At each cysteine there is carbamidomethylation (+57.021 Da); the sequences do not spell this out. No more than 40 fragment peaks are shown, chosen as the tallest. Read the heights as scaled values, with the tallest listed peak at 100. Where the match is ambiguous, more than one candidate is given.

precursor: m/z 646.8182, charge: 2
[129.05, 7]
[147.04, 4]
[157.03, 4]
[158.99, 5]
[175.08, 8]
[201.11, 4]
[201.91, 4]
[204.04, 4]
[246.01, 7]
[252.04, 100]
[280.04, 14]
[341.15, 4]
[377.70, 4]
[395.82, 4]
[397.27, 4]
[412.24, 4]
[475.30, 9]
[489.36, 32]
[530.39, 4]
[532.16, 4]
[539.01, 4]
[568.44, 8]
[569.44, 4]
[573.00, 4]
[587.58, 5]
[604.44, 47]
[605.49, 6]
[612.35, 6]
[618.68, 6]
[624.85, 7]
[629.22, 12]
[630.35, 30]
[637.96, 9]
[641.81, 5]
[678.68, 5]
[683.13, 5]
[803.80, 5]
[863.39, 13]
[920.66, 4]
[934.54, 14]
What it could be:
  TGSLACVEAGTAR | 99%
Modifications: only the fixed ones
Chemical formula: C51H89N17O20S
Calculated mass: 1291.6190 Da
Explained intensity: 29%
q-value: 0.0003
Precursor neutral mass: 1291.622 Da
Order taken from the database: T1-G2, S3-L4, C6-V7, A9-A12
Peak labels: 175.08 (y1), 475.30 (y5), 604.44 (y6), 863.39 (y8), 934.54 (y9), 158.99 (b2), 157.03 (y1-H2O), 341.15 (b4-H2O), 412.24 (b5-H2O), 637.96 (prec-H2O²⁺), 605.49 (y6 isotope)

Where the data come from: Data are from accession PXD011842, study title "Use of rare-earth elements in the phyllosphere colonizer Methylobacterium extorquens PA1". Source organism: Methylorubrum extorquens PA1. Sample conditions: strain: PA1; material: bacterial cells. The proteins were cleaved with trypsin. Instrument: Orbitrap Fusion, HCD. MS2 resolution: low (0.5 m/z tolerance).